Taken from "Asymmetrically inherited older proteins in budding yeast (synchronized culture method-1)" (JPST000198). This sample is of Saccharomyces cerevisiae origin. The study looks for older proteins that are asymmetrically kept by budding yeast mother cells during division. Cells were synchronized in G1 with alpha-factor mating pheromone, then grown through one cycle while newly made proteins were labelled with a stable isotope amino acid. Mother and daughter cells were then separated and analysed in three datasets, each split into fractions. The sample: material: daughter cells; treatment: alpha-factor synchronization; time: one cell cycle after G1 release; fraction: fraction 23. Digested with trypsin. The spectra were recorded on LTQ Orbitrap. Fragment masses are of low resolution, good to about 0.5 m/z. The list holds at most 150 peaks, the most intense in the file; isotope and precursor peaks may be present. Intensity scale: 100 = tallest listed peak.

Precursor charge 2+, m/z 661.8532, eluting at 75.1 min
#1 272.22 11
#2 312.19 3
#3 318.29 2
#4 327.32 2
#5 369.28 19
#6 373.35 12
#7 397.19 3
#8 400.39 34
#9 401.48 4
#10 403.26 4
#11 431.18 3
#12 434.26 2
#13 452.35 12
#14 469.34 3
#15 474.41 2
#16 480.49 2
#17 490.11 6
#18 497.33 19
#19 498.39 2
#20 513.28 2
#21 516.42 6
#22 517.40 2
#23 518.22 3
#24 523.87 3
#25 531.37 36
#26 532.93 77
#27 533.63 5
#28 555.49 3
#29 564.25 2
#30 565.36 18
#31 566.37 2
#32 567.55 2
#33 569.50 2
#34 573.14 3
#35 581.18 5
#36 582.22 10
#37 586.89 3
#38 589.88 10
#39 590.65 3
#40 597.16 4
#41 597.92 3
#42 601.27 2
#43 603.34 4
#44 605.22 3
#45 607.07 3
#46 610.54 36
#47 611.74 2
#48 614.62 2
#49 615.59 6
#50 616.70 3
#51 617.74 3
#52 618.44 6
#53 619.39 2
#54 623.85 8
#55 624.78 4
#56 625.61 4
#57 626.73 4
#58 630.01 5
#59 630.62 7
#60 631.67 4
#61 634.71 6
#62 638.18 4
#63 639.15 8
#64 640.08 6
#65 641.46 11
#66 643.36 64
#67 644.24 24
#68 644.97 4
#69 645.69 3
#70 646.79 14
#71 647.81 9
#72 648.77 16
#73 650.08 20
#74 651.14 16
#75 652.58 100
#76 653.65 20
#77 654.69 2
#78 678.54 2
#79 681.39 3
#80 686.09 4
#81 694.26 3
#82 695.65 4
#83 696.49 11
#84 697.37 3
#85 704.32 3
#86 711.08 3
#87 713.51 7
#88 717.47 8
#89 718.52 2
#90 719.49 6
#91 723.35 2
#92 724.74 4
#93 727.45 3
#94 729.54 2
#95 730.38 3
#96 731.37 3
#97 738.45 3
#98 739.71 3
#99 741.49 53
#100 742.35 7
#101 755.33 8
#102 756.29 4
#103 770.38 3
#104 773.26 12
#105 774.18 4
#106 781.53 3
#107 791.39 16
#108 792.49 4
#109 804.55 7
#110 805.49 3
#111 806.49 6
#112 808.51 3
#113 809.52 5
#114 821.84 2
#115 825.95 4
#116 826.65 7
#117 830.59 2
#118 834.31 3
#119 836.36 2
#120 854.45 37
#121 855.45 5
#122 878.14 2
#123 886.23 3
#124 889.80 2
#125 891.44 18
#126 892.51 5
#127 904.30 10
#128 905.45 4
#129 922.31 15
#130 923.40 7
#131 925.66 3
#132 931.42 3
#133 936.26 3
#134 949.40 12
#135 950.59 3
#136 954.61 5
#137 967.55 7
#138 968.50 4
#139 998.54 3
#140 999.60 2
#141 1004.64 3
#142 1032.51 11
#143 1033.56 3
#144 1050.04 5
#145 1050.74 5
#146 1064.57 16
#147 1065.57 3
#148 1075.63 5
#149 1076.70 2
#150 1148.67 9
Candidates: {"SGNPLLMLQGHR": 0.99}
PTMs: none; Formula: C56H95N19O16S; Precursor mass error: -0.5 ppm; Explained intensity: 38%; Source protein: General transcriptional corepressor TUP1 (TUP1, P16649); Residues: 661-672; Order not fixed by the main ion series: S1-G2, P4-L5
What each peak is: 312.19 is y2 | 369.28 is y3 | 452.35 is b5-NH3 | 469.34 is b5 | 497.33 is y4 | 498.39 is y4 iso1 | 532.93 is y9²⁺ | 565.36 is b6-NH3 | 566.37 is b6-NH3 iso1 | 582.22 is b6 | 589.88 is y10²⁺ | 610.54 is y5 | 611.74 is y5 iso1 | 652.58 is parent-H2O²⁺ | 696.49 is b7-NH3 | 697.37 is b7-NH3 iso1 | 713.51 is b7 | 741.49 is y6 | 742.35 is y6 iso1 | 808.51 is b8-H2O | 809.52 is b8-NH3 | 854.45 is y7 | 855.45 is y7 iso1 | 954.61 is b9 | 1064.57 is y9 | 1065.57 is y9 iso1 | 1148.67 is b11